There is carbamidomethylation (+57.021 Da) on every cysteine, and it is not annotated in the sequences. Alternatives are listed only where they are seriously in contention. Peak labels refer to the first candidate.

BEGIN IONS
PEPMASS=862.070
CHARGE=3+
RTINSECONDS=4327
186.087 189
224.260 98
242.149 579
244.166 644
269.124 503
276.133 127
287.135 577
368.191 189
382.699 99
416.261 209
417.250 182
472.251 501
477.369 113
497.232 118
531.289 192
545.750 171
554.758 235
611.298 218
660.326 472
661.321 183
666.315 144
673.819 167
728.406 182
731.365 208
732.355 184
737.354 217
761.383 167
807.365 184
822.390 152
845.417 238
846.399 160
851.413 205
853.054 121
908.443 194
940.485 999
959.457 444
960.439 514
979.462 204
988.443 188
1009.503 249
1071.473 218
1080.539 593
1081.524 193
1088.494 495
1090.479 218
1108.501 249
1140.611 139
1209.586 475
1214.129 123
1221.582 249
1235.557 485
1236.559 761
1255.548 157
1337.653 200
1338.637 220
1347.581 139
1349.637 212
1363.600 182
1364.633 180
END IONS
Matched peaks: 416.261 is y3; 531.289 is y4; 660.326 is y5; 731.365 is y6; 845.417 is y7; 959.457 is y8; 1088.494 is y9; 1235.557 is y10; 1363.600 is y11; 287.135 is b3; 666.315 is b6; 737.354 is b7; 851.413 is b8; 979.462 is b9; 1108.501 is b10; 554.758 is b10++; 1221.582 is b11; 611.298 is b11++; 1349.637 is b12; 1071.473 is y9-NH3; 269.124 is b3-H2O; 1090.479 is b10-H2O; 545.750 is b10-H2O++; 186.087 is internal AN; 242.149 is internal QL; 276.133 is internal QF
Candidate: GTQLHEANQQ(deam)LQFENNAEDLQR - probable, 90%; else GTQLHEANQ(deam)QLQFENNAEDLQR - unlikely, 5%
The peaks do not settle the modification site.
Bonds covered: 15 of 21; Species: Homo sapiens; Measured neutral mass: 2583.188 Da; Residues whose order the peaks leave open: G1-Q3, L4-E6, L20-R22

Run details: The sample was sourced from Homo sapiens. The sample: material: cord blood-derived erythroid cells; fraction: SCX fraction 2; method: Q Exactive, label-free. The protease used was trypsin. Spectra were acquired by HCD fragmentation.